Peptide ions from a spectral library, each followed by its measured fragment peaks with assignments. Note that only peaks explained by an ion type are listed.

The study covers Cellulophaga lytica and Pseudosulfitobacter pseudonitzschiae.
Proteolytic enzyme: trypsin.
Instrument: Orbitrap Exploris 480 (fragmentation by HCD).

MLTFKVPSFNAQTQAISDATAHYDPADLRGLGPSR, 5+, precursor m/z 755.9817
Mz 104.053 Int 19 = immonium M;
Mz 120.081 Int 20 = immonium F;
Mz 217.137 Int 60 = a2;
Mz 230.114 Int 15 = int(QT);
Mz 245.133 Int 25 = b2;
Mz 301.152 Int 12 = int(AQT);
Mz 316.151 Int 11 = int(ISD);
Mz 346.180 Int 13 = b3;
Mz 428.262 Int 100 = y8^2;
Mz 476.286 Int 15 = int(TFKV);
Mz 569.821 Int 95 = y11^2;
Mz 618.828 Int 13 = b11^2;
Mz 627.329 Int 14 = y12^2;
Mz 666.996 Int 37 = y19^3;
Mz 704.688 Int 39 = y20^3;
Mz 708.866 Int 16 = y13^2;
Mz 720.416 Int 25 = b6;
Mz 728.368 Int 52 = y21^3;
Mz 771.053 Int 18 = y22^3;
Mz 777.397 Int 26 = y14^2;
Mz 804.743 Int 44 = y23^3;
Mz 812.911 Int 18 = y15^2;
Mz 841.750 Int 23 = b23^3;
Mz 863.446 Int 17 = y16^2;
Mz 904.497 Int 12 = b8;
Mz 956.466 Int 17 = y18^2;
Mz 999.992 Int 48 = y19^2;
Mz 1056.534 Int 19 = y20^2;
Mz 1092.048 Int 29 = y21^2;
Mz 1138.639 Int 13 = y11
Confidence in the match: 99%

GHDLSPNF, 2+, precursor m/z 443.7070
Mz 110.072 Int 21 = immonium H;
Mz 120.081 Int 78 = immonium F;
Mz 166.086 Int 44 = y1;
Mz 195.088 Int 22 = b2;
Mz 212.103 Int 22 = b4^2;
Mz 292.105 Int 5 = b3-H2O;
Mz 304.146 Int 6 = b6^2;
Mz 310.115 Int 32 = b3;
Mz 359.174 Int 5 = y3-H2O;
Mz 360.156 Int 24 = y3-NH3;
Mz 377.184 Int 7 = y3;
Mz 395.205 Int 6 = a4;
Mz 423.199 Int 23 = b4;
Mz 482.237 Int 12 = a5;
Mz 492.221 Int 52 = b5-H2O;
Mz 510.231 Int 100 = b5;
Mz 721.326 Int 15 = b7
Confidence in the match: 99%

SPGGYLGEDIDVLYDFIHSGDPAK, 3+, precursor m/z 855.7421
Mz 120.081 Int 25 = immonium F;
Mz 129.103 Int 17 = y1-H2O;
Mz 136.076 Int 22 = immonium Y;
Mz 147.113 Int 27 = y1;
Mz 157.098 Int 30 = a2;
Mz 185.092 Int 19 = b2;
Mz 299.135 Int 17 = b4;
Mz 315.203 Int 100 = y3;
Mz 397.147 Int 18 = int(HSGD);
Mz 434.204 Int 34 = a5;
Mz 462.198 Int 29 = b5;
Mz 488.254 Int 14 = int(PGGYL);
Mz 547.288 Int 16 = a6;
Mz 557.272 Int 16 = b6-H2O;
Mz 574.286 Int 18 = y6;
Mz 575.283 Int 38 = b6;
Mz 625.294 Int 11 = y11^2;
Mz 711.341 Int 45 = y7;
Mz 824.421 Int 15 = y8;
Mz 876.373 Int 22 = b9;
Mz 971.501 Int 25 = y9;
Mz 995.974 Int 28 = y18^2;
Mz 1052.528 Int 18 = y19^2;
Mz 1086.525 Int 37 = y10;
Mz 1104.485 Int 40 = b11;
Mz 1203.560 Int 27 = b12;
Mz 1249.579 Int 60 = y11;
Mz 1362.694 Int 33 = y12
Confidence in the match: 98%

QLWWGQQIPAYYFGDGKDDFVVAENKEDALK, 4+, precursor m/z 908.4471
Mz 101.071 Int 9 = a1;
Mz 120.081 Int 8 = immonium F;
Mz 129.102 Int 5 = y1-H2O;
Mz 136.076 Int 15 = immonium Y;
Mz 147.113 Int 8 = y1;
Mz 159.092 Int 48 = immonium W;
Mz 169.097 Int 7 = int(PA);
Mz 186.088 Int 7 = int(GQ);
Mz 214.155 Int 29 = a2;
Mz 224.139 Int 5 = b2-H2O;
Mz 242.150 Int 24 = b2;
Mz 314.146 Int 25 = int(GQQ);
Mz 331.234 Int 6 = y3;
Mz 332.159 Int 9 = int(PAY);
Mz 345.172 Int 7 = int(WW-CO);
Mz 372.167 Int 6 = int(WGQ);
Mz 373.167 Int 9 = int(WW);
Mz 410.216 Int 6 = b3-H2O;
Mz 411.203 Int 10 = b3-NH3;
Mz 427.231 Int 9 = int(GQQI);
Mz 428.230 Int 26 = b3;
Mz 500.226 Int 9 = int(WGQQ);
Mz 596.293 Int 6 = b4-H2O;
Mz 597.283 Int 7 = b4-NH3;
Mz 671.334 Int 6 = b5;
Mz 699.679 Int 5 = y19^3;
Mz 782.374 Int 5 = b6-NH3;
Mz 799.392 Int 8 = b6;
Mz 808.389 Int 5 = y21^3;
Mz 817.442 Int 7 = y7;
Mz 864.417 Int 39 = y23^3;
Mz 889.451 Int 8 = y16^2;
Mz 902.117 Int 8 = y24^3;
Mz 903.945 Int 5 = prec-H2O^4;
Mz 904.194 Int 10 = prec-NH3^4;
Mz 904.443 Int 9 = prec-NH3^4+i;
Mz 927.447 Int 10 = b7;
Mz 946.488 Int 8 = y8;
Mz 975.478 Int 17 = y18^2;
Mz 1006.503 Int 5 = y27^3;
Mz 1017.521 Int 19 = y9;
Mz 1022.520 Int 9 = b8-H2O;
Mz 1040.526 Int 10 = b8;
Mz 1049.014 Int 22 = y19^2;
Mz 1116.589 Int 14 = y10;
Mz 1130.557 Int 23 = y20^2;
Mz 1212.080 Int 10 = y21^2;
Mz 1247.595 Int 7 = y22^2;
Mz 1287.132 Int 7 = y23-H2O^2;
Mz 1296.124 Int 100 = y23^2;
Mz 1352.671 Int 7 = y24^2
Confidence in the match: 99%

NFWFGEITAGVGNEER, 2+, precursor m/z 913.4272
Mz 120.081 Int 28 = immonium F;
Mz 159.077 Int 13 = int(GE-CO);
Mz 159.092 Int 57 = immonium W;
Mz 187.071 Int 13 = int(GE);
Mz 215.139 Int 17 = int(IT);
Mz 234.125 Int 45 = a2;
Mz 262.119 Int 63 = b2;
Mz 304.167 Int 10 = y2;
Mz 448.196 Int 68 = b3;
Mz 604.269 Int 31 = y5;
Mz 760.357 Int 48 = y7;
Mz 831.391 Int 35 = y8;
Mz 932.441 Int 87 = y9;
Mz 1045.529 Int 45 = y10;
Mz 1174.568 Int 21 = y11;
Mz 1231.592 Int 88 = y12;
Mz 1378.664 Int 100 = y13
Confidence in the match: 99%